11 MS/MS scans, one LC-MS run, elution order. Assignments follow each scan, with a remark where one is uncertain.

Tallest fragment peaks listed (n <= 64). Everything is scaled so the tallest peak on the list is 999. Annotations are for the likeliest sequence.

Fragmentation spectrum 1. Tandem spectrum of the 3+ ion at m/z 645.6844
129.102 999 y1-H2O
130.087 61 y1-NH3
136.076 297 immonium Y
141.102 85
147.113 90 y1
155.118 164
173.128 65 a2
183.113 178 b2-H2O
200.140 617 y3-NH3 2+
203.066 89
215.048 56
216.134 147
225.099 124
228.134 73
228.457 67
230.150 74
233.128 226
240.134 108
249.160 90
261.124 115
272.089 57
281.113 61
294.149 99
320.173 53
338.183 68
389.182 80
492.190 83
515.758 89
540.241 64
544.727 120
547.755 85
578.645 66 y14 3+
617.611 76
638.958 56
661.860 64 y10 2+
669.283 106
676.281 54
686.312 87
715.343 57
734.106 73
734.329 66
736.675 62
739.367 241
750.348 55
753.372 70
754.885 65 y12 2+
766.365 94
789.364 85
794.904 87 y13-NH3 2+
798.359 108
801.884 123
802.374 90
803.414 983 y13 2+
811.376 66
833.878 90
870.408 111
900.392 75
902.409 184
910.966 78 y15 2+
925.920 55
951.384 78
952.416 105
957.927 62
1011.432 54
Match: LSKPGELREEYESLRK with an M+1 precursor (highly likely)

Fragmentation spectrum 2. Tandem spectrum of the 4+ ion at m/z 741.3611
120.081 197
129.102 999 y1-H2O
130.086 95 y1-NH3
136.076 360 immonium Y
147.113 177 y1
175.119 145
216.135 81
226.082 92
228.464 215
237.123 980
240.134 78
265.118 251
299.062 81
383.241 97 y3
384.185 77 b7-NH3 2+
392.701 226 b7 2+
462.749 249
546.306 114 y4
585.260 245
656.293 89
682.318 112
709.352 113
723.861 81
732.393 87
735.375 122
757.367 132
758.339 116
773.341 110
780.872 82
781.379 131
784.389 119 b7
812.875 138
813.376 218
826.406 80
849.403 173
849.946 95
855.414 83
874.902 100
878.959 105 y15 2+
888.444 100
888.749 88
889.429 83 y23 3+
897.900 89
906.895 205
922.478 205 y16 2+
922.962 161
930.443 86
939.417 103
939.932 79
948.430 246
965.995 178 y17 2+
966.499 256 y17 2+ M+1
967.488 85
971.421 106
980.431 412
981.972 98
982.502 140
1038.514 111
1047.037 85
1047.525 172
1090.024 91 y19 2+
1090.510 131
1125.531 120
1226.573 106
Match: KAPSRDEPC(+47.98)SSTSRPALEEDVIYHVK (about even)

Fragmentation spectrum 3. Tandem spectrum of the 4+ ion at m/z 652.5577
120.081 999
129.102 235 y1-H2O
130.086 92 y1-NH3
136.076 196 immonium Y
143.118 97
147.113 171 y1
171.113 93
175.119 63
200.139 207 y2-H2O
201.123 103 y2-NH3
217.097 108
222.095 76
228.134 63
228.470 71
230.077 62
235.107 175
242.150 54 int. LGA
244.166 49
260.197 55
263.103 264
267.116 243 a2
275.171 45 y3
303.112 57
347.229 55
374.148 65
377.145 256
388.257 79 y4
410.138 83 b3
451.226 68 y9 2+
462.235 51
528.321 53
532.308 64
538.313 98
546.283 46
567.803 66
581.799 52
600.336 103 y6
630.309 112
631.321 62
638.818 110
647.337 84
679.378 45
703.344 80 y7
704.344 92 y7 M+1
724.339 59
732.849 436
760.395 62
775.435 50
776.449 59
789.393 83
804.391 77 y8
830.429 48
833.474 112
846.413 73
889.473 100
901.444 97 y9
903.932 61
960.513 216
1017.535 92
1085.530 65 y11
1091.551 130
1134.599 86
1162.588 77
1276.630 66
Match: MYDLQYQGGHKEAPSPTCPDLGAK with an M+1 precursor (highly likely)

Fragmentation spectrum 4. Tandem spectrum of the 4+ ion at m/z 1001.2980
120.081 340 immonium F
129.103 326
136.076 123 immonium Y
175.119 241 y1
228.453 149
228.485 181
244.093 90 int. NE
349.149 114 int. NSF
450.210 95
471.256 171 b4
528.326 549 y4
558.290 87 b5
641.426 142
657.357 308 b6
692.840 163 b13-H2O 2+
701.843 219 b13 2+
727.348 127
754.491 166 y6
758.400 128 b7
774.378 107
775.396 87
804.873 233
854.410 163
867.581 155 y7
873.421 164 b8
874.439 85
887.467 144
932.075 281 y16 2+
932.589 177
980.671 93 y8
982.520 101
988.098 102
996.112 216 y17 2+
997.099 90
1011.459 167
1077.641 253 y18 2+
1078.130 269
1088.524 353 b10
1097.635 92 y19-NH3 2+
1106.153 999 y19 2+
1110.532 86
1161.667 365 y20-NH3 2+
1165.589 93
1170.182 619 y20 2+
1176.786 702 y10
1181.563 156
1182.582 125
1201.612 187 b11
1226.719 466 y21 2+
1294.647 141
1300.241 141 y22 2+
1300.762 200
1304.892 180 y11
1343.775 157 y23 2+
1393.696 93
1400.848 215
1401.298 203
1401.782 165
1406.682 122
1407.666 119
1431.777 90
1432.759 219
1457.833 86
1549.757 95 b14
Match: KNEVSVTDSQLNSFLQGYQTQETVKPVILLIPQKR with an M+1 precursor (almost certain)

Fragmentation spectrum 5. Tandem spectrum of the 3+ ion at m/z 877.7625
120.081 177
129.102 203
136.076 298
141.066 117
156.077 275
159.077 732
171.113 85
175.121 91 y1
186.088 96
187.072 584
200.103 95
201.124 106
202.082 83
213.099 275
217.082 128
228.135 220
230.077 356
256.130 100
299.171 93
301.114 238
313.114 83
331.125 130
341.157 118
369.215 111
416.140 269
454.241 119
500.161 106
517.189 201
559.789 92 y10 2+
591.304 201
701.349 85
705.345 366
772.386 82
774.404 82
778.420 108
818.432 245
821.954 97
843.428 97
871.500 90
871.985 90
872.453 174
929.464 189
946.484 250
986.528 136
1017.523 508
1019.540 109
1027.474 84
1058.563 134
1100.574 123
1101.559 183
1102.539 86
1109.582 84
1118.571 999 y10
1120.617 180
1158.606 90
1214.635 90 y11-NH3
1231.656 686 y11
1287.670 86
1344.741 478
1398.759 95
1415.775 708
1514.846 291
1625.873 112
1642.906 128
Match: KRGESEEPSSPQSLCHLVAPGHER with an M+1 precursor (about even)

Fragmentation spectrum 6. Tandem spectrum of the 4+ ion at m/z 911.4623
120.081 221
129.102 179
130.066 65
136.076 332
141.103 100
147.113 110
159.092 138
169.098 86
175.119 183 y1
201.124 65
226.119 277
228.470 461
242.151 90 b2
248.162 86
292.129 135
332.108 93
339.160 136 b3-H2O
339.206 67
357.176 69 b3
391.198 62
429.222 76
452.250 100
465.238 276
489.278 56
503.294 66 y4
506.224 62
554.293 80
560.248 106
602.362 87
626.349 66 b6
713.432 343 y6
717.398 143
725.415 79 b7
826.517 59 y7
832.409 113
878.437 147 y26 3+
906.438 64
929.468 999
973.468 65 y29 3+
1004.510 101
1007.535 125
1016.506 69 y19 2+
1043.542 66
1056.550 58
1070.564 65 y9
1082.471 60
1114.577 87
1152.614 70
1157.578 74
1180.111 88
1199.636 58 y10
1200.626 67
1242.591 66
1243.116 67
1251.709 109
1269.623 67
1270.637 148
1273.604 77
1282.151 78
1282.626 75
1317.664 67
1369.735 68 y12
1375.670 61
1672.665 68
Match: IQDVGLVPMGGVMSGAVPAAAAQEAVEEDIPIAKER and an aluminium ion in place of three protons (+23.958 Da), position not fixed by the fragments (about even)

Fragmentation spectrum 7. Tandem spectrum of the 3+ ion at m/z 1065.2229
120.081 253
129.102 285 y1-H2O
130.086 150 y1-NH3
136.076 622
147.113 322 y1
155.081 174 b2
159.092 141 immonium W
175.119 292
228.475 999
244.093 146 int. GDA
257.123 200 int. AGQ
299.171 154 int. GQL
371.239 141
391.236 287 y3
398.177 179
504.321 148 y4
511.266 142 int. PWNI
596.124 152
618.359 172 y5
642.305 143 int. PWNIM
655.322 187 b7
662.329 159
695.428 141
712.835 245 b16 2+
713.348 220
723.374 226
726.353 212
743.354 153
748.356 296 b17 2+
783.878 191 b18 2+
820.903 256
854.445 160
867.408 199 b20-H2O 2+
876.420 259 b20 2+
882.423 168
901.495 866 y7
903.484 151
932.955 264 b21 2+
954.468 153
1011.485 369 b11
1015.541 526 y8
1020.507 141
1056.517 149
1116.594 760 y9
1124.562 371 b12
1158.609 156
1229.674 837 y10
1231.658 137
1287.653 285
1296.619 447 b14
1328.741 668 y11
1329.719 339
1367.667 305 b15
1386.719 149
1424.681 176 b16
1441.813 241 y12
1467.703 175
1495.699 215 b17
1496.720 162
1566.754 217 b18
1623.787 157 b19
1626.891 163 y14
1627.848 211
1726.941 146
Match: GPSGAERGGLELGDAGAAGQLVLTNPWNIMIK with an M+1 precursor (almost certain)

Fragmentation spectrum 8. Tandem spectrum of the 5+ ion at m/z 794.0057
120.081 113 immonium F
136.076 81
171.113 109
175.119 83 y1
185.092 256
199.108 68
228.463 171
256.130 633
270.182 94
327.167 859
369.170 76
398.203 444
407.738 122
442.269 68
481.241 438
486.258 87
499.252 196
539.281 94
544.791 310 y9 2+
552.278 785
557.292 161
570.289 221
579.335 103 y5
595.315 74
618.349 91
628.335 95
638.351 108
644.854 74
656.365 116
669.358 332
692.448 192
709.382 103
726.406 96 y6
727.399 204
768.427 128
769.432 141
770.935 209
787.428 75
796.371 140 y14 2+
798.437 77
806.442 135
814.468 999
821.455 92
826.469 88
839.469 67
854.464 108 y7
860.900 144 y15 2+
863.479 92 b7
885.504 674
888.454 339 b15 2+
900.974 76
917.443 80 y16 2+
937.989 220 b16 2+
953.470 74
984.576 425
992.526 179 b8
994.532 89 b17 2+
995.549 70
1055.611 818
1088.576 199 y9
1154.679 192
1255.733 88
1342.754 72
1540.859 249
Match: RLFLFGEEPSKLDQDVLAALECADVDPHQFPAVHR with an M+3 precursor (highly likely)

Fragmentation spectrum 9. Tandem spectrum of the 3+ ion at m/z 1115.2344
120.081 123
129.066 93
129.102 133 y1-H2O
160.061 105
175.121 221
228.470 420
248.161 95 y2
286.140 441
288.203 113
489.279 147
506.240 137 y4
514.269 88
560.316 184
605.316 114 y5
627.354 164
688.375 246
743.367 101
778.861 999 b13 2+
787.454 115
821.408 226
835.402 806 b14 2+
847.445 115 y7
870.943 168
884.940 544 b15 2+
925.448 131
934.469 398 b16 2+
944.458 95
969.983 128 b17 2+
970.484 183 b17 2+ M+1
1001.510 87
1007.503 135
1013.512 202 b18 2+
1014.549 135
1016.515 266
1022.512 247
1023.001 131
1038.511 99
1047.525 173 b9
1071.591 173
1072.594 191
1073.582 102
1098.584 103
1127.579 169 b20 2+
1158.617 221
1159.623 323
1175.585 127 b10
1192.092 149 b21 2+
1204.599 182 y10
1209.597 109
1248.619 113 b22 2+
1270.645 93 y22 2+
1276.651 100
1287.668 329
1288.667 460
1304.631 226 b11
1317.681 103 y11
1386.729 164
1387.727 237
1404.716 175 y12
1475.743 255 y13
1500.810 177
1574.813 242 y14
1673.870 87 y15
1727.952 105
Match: AVSRYPEMLQEHDLVVASLDELLEVEETK with an M+1 precursor (almost certain)

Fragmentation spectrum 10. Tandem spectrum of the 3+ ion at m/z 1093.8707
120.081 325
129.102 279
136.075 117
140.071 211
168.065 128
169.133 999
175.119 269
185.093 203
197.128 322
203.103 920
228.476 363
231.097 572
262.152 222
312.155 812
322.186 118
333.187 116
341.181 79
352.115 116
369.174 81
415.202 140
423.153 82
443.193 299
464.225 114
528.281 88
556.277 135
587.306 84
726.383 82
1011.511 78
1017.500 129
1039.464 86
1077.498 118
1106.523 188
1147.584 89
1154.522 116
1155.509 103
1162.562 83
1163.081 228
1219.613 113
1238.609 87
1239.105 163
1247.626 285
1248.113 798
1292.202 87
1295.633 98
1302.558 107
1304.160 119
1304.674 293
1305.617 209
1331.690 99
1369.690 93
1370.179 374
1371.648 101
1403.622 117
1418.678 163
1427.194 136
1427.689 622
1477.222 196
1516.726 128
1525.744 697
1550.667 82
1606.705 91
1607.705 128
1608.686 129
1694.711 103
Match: unassigned

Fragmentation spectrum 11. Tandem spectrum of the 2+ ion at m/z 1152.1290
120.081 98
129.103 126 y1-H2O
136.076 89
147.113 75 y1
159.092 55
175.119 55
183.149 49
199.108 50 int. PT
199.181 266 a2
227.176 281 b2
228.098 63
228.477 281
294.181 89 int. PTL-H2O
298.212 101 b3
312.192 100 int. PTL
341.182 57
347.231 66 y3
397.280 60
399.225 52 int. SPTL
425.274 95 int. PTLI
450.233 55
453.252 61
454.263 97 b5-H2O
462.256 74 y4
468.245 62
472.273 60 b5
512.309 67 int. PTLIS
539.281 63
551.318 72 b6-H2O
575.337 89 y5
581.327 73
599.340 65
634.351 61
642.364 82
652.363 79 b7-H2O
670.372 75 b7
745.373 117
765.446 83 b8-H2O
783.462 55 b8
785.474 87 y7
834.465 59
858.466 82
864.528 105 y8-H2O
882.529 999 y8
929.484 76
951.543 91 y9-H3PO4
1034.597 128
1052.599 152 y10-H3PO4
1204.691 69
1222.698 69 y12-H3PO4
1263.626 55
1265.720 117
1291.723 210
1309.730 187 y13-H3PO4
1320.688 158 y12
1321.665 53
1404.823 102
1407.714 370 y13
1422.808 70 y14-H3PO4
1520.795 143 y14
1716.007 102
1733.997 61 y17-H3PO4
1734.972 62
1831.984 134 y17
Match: LIASSPTLISGITS(+79.97)PPLLDSIK (almost certain)

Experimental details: Taxon: Homo sapiens. Conditions of this sample: strain: HEK-293T; material: nuclear extract; extract: mNeonGreen-Trap immunoprecipitation. The sample was digested using trypsin. Fragmentation was carried out by HCD, with Orbitrap Exploris 480 as the instrument.